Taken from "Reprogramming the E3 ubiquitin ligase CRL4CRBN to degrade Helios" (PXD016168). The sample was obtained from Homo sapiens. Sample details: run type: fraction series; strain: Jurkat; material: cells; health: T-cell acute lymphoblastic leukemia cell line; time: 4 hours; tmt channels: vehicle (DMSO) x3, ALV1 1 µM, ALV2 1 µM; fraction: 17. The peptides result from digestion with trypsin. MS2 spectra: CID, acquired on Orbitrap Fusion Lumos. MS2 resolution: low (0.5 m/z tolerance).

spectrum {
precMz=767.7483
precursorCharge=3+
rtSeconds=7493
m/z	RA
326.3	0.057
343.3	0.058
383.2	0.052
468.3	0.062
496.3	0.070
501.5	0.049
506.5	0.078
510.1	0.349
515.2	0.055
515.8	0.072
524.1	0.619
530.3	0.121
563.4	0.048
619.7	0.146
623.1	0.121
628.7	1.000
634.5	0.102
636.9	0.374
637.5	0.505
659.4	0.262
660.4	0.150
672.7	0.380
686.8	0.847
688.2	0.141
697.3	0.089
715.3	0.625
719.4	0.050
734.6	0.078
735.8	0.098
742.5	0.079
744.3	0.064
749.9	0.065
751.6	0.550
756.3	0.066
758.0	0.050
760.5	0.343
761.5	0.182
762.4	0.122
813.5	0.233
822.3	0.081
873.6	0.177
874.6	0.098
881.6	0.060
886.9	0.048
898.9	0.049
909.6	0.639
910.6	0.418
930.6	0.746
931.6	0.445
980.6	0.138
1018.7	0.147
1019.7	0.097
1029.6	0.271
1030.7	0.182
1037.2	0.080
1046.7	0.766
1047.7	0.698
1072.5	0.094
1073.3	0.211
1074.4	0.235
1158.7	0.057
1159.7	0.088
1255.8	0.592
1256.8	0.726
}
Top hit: (+229.16)-LYGAQFHPEVGLTEN(-17.03)GK(+229.16)
Probability: 70%
Marked peaks: 628.7 = y10^2+ | 686.8 = b10^2+ | 1046.7 = b7 | 930.6 = y7 | 909.6 = b6 | 715.3 = b11^2+ | 524.1 = b7^2+ | 1255.8 = y10 | 931.6 = y7 isotope | 910.6 = b6 isotope | 636.9 = b9^2+ | 760.5 = y5 | 1029.6 = y8 | 659.4 = y4 | 1030.7 = y8 isotope | 761.5 = y5 isotope | 873.6 = y6 | 530.3 = y3 | 634.5 = b4 | 874.6 = y6 isotope | 697.3 = y11^2+ | 822.3 = b13^2+ | 742.5 = y5-H2O | 881.6 = a6 | 343.3 = b1 | 1158.7 = y9 | 563.4 = b3